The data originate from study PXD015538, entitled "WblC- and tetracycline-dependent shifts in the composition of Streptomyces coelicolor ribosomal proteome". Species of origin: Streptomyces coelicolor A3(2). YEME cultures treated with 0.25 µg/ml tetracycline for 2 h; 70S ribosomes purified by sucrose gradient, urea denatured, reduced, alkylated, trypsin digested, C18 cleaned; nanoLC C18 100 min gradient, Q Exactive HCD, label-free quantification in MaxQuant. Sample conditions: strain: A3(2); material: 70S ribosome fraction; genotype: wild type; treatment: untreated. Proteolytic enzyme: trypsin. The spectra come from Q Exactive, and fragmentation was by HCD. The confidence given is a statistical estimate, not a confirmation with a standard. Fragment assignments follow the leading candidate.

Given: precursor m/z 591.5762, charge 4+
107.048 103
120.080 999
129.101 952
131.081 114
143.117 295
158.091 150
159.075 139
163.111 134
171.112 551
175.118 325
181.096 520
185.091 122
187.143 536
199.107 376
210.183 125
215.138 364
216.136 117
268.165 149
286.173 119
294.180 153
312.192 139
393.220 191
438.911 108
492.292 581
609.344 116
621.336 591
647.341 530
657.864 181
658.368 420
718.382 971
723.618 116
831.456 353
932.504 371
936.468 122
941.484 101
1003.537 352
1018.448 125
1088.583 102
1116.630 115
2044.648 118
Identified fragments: 120.080 [Imm-F], 129.101 [y1-H2O+], 131.081 [a2+], 159.075 [b2+], 268.165 [internal GLP], 286.173 [internal TLA], 438.911 [y13+++], 609.344 [y12++], 647.341 [y6+], 657.864 [y13++], 718.382 [y7+], 831.456 [y8+], 932.504 [y9+], 936.468 [b10+], 1003.537 [y10+], 1116.630 [y11+]
Candidate: TGSGKTLSFGLPTLATLAGGRTEK [0.90]
Mods: none
Monoisotopic mass: 2362.2856 Da
Precursor error: -4.2 ppm
Cleavages seen: 10 of 23
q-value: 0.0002
Protein match: ATP-dependent RNA helicase (SCO4096, Q9RKJ0)
Neutral mass: 2362.276 Da
Residues the ladder does not order: T1-G2, S3-G10, G19-K24